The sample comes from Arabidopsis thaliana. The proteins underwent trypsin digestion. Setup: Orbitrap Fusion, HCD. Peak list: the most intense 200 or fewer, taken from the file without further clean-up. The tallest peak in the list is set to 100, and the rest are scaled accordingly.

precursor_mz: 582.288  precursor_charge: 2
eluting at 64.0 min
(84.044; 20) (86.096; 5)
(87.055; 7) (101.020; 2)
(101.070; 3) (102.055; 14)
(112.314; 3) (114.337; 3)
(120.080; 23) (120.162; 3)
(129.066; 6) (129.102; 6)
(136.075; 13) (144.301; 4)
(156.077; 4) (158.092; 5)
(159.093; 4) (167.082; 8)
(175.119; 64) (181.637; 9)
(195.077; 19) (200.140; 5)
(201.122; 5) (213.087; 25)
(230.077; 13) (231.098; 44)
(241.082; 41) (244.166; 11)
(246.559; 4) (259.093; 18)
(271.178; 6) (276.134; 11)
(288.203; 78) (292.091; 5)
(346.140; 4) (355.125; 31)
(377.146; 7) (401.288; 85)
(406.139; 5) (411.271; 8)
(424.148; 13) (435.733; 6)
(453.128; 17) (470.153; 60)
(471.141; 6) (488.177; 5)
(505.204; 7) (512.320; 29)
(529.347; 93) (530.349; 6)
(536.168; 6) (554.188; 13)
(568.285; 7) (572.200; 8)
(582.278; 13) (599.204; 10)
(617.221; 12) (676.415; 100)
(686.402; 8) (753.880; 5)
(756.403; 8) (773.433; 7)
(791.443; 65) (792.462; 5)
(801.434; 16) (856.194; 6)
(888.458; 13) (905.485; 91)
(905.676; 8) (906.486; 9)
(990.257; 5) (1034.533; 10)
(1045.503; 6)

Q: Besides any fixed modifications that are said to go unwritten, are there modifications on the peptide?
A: The answer is no.

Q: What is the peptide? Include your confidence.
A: EENDFQILR (prob. 99%)

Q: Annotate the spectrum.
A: 84.044 (immonium E-H2O); 86.096 (immonium L/I); 87.055 (immonium N); 101.070 (immonium Q); 102.055 (a1); 120.080 (immonium F); 158.092 (y1-NH3); 175.119 (y1); 230.077 (int. ND); 231.098 (a2); 241.082 (b2-H2O); 259.093 (b2); 271.178 (y2-NH3); 276.134 (int. FQ); 288.203 (y2); 355.125 (b3-H2O); 377.146 (int. NDF); 401.288 (y3); 470.153 (b4-H2O); 471.141 (b4-NH3); 505.204 (int. NDFQ); 512.320 (y4-NH3); 529.347 (y4); 530.349 (y4 M+1); 617.221 (b5-H2O); 676.415 (y5); 773.433 (y6-H2O); 791.443 (y6); 888.458 (y7-NH3); 905.485 (y7); 906.486 (y7 M+1); 1034.533 (y8)

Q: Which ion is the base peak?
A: m/z: 676.415 | Ion: y5 | Description: the last 5 residues (FQILR), charge 1+